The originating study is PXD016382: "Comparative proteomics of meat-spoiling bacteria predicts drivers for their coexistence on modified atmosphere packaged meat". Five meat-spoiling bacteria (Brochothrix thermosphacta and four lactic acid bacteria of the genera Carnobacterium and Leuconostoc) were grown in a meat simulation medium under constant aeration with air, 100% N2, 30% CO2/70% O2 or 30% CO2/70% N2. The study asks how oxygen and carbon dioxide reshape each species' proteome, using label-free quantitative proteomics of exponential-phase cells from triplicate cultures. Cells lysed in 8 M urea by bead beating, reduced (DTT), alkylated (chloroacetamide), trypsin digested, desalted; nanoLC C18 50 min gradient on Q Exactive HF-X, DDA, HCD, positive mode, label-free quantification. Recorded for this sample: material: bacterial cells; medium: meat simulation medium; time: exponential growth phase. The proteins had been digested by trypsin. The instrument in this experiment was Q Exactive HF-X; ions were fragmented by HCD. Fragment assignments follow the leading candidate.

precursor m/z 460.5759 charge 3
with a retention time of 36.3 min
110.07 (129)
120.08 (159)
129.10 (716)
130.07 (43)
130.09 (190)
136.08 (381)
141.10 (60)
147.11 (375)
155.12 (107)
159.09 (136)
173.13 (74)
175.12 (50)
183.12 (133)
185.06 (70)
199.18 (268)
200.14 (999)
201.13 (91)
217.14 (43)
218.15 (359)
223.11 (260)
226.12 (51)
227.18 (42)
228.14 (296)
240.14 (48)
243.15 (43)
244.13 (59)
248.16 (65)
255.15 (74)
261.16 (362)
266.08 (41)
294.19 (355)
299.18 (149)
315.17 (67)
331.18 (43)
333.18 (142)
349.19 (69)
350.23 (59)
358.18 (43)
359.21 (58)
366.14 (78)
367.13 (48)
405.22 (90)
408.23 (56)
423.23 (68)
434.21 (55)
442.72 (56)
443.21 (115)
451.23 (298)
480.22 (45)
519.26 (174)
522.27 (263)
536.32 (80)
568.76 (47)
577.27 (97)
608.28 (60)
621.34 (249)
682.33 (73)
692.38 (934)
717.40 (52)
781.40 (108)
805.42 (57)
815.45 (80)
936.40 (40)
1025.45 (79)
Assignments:
147.11: y1 +K
218.15: y2 +A
333.18: y3 +D
519.26: y4 +W
682.33: y5 +Y
1025.45: y8 +NDN
577.27: y9(2+) +K
227.18: b2 +LI
129.10: y1-H2O
130.09: y1-NH3
200.14: y2-H2O
201.13: y2-NH3
315.17: y3-H2O
568.76: y9-NH3(2+)
199.18: a2
358.18: int KND
136.08: immonium Y
159.09: immonium W
Proposed sequence: LIKNDNYWDAK
Chance of being right: 0.99
Modifications: none
Elemental formula: C63H94N16O19
Mass error: +12.9 ppm
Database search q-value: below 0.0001
Precursor neutral mass: 1378.706 Da
Likely also present: NIAVYSPR/2 at m/z 460.26, with y1 175.12, b2 228.14, b3 299.18, y3 359.21, y4 522.27, y5 621.34, y6 692.38